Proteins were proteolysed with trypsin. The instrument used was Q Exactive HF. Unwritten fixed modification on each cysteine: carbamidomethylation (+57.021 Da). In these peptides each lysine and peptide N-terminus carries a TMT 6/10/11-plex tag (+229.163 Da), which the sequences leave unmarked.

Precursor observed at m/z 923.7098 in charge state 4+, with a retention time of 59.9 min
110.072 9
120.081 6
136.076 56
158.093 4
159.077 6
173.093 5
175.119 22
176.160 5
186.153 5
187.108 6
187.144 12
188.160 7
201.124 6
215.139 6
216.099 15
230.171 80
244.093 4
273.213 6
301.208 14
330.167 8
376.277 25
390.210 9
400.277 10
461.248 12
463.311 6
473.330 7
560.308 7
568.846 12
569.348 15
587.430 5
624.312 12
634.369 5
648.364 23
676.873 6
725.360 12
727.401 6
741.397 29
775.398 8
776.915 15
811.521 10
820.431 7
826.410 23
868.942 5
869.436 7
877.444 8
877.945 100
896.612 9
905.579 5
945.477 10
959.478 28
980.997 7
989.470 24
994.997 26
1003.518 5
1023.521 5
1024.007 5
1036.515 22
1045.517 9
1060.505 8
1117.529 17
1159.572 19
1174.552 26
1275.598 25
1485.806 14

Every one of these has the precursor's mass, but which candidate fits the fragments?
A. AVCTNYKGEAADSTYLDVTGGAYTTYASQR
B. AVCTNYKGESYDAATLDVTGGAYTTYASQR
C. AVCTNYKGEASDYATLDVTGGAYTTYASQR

C
Matched b and y ions: 21 for A, 22 for B and 25 for C.

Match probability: 99%
Explained peaks: 175.119 y1 | 390.210 y3 | 461.248 y4 | 624.312 y5 | 725.360 y6 | 826.410 y7 | 989.470 y8 | 1060.505 y9 | 1117.529 y10 | 1174.552 y11 | 1275.598 y12 | 301.208 b1 | 400.277 b2 | 560.308 b3 | 775.398 b5 | 648.364 b7^2 | 676.873 b8^2 | 741.397 b9^2 | 776.915 b10^2 | 820.431 b11^2 | 877.945 b12^2 | 959.478 b13^2 | 994.997 b14^2 | 1045.517 b15^2 | 1159.572 b17^2 | 158.093 y1-NH3 | 868.942 b12-H2O^2 | 869.436 b12-NH3^2 | 1036.515 b15-H2O^2 | 273.213 a1 | 159.077 AS internal | 173.093 AT internal | 187.144 TL-CO internal | 201.124 VT internal | 215.139 TL internal | 216.099 TN internal | 330.167 TLD internal | 136.076 Imm-Y | 230.171 cleaved tag